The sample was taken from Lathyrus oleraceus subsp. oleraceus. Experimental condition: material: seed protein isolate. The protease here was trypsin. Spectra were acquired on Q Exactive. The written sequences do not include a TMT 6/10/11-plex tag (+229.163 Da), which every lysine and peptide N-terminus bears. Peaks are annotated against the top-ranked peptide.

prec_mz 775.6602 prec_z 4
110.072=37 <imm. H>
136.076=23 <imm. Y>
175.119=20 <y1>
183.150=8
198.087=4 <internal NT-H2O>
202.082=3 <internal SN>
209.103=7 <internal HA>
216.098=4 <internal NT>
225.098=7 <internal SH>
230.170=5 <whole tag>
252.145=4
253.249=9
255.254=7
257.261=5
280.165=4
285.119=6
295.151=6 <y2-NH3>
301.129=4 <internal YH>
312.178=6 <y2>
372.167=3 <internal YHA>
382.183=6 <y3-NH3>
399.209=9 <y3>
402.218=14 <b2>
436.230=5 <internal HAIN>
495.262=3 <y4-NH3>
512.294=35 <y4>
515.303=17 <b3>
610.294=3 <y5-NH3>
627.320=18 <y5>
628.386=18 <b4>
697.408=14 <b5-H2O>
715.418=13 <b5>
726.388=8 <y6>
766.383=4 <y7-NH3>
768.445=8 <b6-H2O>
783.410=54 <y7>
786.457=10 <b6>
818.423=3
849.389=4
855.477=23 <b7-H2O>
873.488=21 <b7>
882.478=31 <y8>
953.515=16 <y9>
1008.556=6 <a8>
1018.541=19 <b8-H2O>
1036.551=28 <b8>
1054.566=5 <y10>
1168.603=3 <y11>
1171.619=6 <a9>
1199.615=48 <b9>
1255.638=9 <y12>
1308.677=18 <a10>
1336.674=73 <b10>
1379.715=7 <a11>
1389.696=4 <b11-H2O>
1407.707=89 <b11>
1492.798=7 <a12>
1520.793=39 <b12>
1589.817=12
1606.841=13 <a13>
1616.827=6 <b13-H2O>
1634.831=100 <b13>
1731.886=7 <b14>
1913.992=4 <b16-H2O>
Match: GDLLSASYYHAINPLSNTAVGVDISHR
Reliability: near certain
Mods: only the fixed ones
Chemical formula: C134[13C]4H216N37[15N]O43
Explained intensity: 94%
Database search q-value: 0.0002
Source protein: Outer plastidial membrane protein porin (POR1, P42054)
Protein positions: 179-205
Taxon: Pisum sativum
Precursor neutral mass: 3098.612 Da
Residues whose order the peaks leave open: G1-D2